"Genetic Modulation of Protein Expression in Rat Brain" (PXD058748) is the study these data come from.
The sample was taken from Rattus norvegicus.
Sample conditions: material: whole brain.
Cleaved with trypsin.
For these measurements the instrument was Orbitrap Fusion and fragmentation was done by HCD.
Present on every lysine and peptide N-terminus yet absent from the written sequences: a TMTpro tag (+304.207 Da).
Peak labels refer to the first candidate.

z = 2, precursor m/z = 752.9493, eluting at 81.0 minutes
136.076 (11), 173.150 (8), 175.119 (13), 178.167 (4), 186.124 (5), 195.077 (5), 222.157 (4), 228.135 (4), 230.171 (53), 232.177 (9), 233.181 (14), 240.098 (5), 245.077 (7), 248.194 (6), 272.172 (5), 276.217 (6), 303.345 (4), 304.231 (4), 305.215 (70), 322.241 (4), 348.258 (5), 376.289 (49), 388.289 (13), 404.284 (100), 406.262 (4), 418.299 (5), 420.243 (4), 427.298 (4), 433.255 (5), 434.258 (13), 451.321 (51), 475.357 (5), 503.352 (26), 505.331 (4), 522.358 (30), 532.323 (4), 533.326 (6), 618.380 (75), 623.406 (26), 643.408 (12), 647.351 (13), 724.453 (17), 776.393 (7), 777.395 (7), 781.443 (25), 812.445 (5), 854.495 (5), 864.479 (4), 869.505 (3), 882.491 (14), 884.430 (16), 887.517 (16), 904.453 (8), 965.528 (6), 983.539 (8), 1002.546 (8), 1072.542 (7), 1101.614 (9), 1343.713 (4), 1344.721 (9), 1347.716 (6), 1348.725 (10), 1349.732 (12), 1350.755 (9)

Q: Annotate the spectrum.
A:
y1 +K 451.321
y2 +A 522.358
y3 +T 623.406
y4 +T 724.453
y5 +Y 887.517
y6 +D 1002.546
y7 +V 1101.614
b1 +V 404.284
b2 +V 503.352
b3 +D 618.380
b4 +Y 781.443
b5 +T 882.491
b6 +T 983.539
y2-NH3 505.331
y5-H2O 869.505
b5-H2O 864.479
b6-H2O 965.528
a1 376.289
a2 475.357
a5 854.495
Y immonium 136.076
cleaved tag 305.215

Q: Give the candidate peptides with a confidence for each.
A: VVDYTTAK
Probability: 0.99
Next best: n/a

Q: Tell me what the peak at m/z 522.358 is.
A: The ion y2 gives the peak at m/z 522.358; it corresponds to the last 2 residues (AK), charge 1+.

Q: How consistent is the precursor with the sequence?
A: The computed m/z is 752.9470; the error is therefore +3.1 ppm.

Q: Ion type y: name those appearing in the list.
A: y1, y2, y3, y4, y5, y6 and y7.

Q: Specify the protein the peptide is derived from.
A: Ras-related protein Rab-1A (Rab1A, Q6NYB7), residues 133 to 140 (other genes whose proteins hold it: 1).